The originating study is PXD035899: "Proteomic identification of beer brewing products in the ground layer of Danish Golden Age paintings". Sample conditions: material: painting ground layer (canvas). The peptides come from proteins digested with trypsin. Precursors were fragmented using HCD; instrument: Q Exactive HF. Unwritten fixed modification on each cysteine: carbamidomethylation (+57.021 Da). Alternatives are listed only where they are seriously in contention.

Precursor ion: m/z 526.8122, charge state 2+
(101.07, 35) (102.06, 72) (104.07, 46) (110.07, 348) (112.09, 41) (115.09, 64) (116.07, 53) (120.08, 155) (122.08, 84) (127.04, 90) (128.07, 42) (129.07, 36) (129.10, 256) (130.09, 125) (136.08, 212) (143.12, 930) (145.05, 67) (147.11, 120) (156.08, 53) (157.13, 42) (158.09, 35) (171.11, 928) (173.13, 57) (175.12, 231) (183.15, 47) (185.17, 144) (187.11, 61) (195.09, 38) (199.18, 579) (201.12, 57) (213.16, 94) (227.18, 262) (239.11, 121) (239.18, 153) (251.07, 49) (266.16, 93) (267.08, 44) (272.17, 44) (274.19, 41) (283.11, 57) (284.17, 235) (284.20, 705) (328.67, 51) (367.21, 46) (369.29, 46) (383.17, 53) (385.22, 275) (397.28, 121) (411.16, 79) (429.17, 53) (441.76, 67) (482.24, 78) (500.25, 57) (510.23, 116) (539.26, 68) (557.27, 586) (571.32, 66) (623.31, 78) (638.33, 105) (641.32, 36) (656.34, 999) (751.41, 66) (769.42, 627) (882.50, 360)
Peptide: AVIIVGDTHK
Match confidence: firm, 99%
Modifications: none | Elemental formula: C47H81N13O14 | Calculated mass: 1051.6026 Da | Precursor error: +6.9 ppm | Intensity explained: 78% | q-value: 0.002 | Neutral mass: 1051.610 Da | Order not shown by the fragments: A1-V2
Assignments:
H immonium	110.07
y1-18	129.10
y1-17	130.09
a2	143.12
y1	147.11
b2	171.11
internal-VI-28	185.17
internal-II-28	199.18
internal-VI	213.16
internal-II	227.18
internal-TH	239.11
y2-18	266.16
y2	284.17
b3	284.20
y6(2+)	328.67
y3-18	367.21
a4	369.29
y3	385.22
b4	397.28
internal-GDTH	411.16
y8(2+)	441.76
y4-18	482.24
y4	500.25
y5-18	539.26
y5	557.27
y6-18	638.33
y6	656.34
y7-18	751.41
y7	769.42
y8	882.50